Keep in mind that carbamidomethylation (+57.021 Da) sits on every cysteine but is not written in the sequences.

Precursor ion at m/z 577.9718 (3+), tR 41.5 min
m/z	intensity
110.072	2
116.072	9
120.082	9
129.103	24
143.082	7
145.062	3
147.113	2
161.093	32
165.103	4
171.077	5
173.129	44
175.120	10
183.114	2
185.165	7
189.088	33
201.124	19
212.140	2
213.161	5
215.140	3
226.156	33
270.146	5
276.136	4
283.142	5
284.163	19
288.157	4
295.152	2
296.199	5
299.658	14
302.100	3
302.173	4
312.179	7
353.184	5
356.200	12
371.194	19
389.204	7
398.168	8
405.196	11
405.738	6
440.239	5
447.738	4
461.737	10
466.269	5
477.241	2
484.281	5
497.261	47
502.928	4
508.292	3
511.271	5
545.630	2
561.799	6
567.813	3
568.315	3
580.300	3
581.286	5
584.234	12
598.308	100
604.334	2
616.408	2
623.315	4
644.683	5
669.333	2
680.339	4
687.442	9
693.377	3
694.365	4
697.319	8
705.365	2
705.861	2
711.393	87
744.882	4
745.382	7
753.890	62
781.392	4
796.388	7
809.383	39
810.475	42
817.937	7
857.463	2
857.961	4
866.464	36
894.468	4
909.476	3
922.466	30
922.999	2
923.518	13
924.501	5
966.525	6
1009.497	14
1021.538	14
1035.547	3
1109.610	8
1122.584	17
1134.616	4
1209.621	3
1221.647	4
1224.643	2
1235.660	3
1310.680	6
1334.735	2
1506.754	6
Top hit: PKPGQDGEIVITGQHR
ID confidence: 90%
Next best: nothing close
Precursor error: -7.4 ppm
Backbone bonds with an ion: 14 of 15
From protein: Activating signal cointegrator 1 complex subunit 1 (ASCC1, Q8N9N2)
Taxon: Homo sapiens
Neutral mass: 1730.894 Da
Stretches of unproven order: G4-Q5
What each peak is: [(110.072, "immonium H"), (175.120, "y1"), (185.165, "internal IV-CO"), (213.161, "internal IV"), (215.140, "internal IT"), (226.156, "b2"), (283.142, "internal PGQ"), (295.152, "y2-NH3"), (299.658, "y5 2+"), (302.100, "internal DGE"), (312.179, "y2"), (356.200, "y6 2+"), (398.168, "internal PGQD"), (405.196, "b8 2+"), (405.738, "y7 2+"), (440.239, "y3"), (461.737, "b9 2+"), (497.261, "y4"), (502.928, "y14 3+"), (508.292, "b5"), (511.271, "b10 2+"), (545.630, "y15 3+"), (567.813, "b11 2+"), (568.315, "b11 2+ isotope"), (580.300, "y5-H2O"), (581.286, "y5-NH3"), (584.234, "internal PGQDGE"), (598.308, "y5"), (623.315, "b6"), (680.339, "b7"), (693.377, "y6-H2O"), (694.365, "y6-NH3"), (705.365, "y13 2+"), (705.861, "y13 2+ isotope"), (711.393, "y6"), (744.882, "y14-H2O 2+"), (745.382, "y14-NH3 2+"), (753.890, "y14 2+"), (781.392, "a8"), (809.383, "b8"), (817.937, "y15 2+"), (866.464, "prec 2+"), (894.468, "a9"), (922.466, "b9"), (1021.538, "b10"), (1109.610, "y10"), (1134.616, "b11"), (1224.643, "y11"), (1235.660, "b12")]

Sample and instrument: The specimen is from Homo sapiens. MS2 fragmentation method: HCD.